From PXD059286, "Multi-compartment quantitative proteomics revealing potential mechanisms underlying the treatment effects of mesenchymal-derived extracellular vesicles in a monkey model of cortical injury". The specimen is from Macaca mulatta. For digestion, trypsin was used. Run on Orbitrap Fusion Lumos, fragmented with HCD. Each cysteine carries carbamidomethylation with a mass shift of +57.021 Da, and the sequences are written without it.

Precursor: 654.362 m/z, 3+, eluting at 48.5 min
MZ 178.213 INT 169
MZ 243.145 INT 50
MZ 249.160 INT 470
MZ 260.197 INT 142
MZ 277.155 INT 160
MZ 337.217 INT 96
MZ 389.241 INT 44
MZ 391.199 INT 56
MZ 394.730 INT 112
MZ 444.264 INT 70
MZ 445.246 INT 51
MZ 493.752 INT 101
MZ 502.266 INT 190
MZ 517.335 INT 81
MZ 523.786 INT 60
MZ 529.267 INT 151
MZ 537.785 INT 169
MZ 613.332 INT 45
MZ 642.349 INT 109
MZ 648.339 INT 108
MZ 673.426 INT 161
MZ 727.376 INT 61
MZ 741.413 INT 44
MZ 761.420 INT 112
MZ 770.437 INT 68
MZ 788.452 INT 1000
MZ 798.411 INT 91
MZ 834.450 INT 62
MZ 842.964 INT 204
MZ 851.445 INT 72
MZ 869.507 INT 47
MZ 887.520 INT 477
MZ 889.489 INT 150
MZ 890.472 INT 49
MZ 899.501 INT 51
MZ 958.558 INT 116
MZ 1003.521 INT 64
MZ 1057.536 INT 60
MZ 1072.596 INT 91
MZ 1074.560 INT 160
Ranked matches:
1. YLNKEIQNAVNGVKEIK picked at isotope +1: 0.90
Cleavages seen: 11 of 16
Residues whose order the peaks leave open: Y1-L2, K4-E5, V10-N11, G12-V13, I16-K17
Labelled peaks: a2 = 249.160 | b8(2+) = 502.266 | b9(2+) = 537.785 | y6 = 673.426 | b2 = 277.155 | b9 = 1074.560 | b9-NH3(2+) = 529.267 | b7 = 889.489 | y2 = 260.197 | b6 = 761.420 | b5 = 648.339 | b8-NH3(2+) = 493.752 | y6(2+) = 337.217 | y4 = 517.335 | y7-NH3 = 770.437 | b8 = 1003.521 | b9-NH3 = 1057.536 | b3 = 391.199 | b7(2+) = 445.246 | internal NK = 243.145 | y8-NH3 = 869.507 | y3 = 389.241